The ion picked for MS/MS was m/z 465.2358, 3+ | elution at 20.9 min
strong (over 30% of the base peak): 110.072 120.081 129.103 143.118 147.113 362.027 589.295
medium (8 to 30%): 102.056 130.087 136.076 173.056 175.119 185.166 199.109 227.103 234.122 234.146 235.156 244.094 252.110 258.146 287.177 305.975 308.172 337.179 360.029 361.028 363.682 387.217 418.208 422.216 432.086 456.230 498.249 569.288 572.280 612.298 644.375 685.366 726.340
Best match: (cam)-LHNFVHGGAQEK
ID confidence: likely
Other candidates: LH(cam)NFVHGGAQEK - unlikely
Protein match: Cysteine desulfurase IscS (iscS2, Q18BE4)
Protein positions: 223-234
Species: Clostridioides difficile
Assignments, taking the likeliest candidate: 147.113 y1, 589.295 y6, 363.682 y7^2+, 612.298 y11^2+, 308.172 b2, 422.216 b3, 569.288 b4, 129.103 y1-18, 130.087 y1-17, 258.146 y2-18, 143.118 a1, 252.110 internal HN, 498.249 internal HNFV, 102.056 immonium E, 110.072 immonium H, 120.081 immonium F

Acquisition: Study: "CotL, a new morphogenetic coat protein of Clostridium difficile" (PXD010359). The sample was obtained from Clostridioides difficile 630. Recorded for this sample: strain: 630; material: spores; extract: total spore proteins, urea 8 M. The peptides result from digestion with trypsin. Spectra were acquired by HCD fragmentation; the instrument was Q Exactive HF.